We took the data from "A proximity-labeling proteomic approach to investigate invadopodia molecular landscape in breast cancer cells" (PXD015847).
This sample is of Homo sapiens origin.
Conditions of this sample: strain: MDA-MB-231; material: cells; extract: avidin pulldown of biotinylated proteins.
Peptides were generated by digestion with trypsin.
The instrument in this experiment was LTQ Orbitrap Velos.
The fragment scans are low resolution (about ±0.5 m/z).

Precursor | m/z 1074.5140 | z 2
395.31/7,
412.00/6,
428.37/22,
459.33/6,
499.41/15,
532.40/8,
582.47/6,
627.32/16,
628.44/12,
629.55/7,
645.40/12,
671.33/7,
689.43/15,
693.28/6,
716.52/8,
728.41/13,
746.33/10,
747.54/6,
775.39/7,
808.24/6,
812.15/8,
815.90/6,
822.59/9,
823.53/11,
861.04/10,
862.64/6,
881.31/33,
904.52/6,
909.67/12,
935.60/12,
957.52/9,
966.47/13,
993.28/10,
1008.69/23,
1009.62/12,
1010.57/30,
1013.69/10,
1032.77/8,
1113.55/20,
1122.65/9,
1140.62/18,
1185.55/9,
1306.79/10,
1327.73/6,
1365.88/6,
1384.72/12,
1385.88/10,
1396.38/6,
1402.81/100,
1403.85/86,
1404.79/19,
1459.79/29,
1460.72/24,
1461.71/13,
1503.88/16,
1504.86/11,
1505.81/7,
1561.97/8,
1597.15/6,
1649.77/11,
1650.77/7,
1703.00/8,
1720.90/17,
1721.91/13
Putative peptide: [+57.0215]-ASGDKETPPAEGEGHEAPIAK
Confidence in the match: 0.65
Other candidates: ASGDKE[+57.0215]TPPAEGEGHEAPIAK, probability 0.15
The site of the modification is ambiguous.
Measured neutral mass: 2147.013 Da
Peaks accounted for under the best match: 428.37 y4; 499.41 y5; 627.32 b6-H2O; 645.40 b6; 728.41 b7-H2O; 746.33 b7; 808.24 y16-H2O(2+); 822.59 y8; 861.04 b17(2+); 881.31 y17(2+); 909.67 b18(2+); 1008.69 y10; 1009.62 y10 isotope; 1010.57 y20(2+); 1122.65 b11-H2O; 1140.62 b11; 1384.72 y14-H2O; 1385.88 y14-H2O isotope; 1402.81 y14; 1403.85 y14 isotope; 1503.88 y15; 1504.86 y15 isotope; 1649.77 b16; 1650.77 b16 isotope; 1720.90 b17; 1721.91 b17 isotope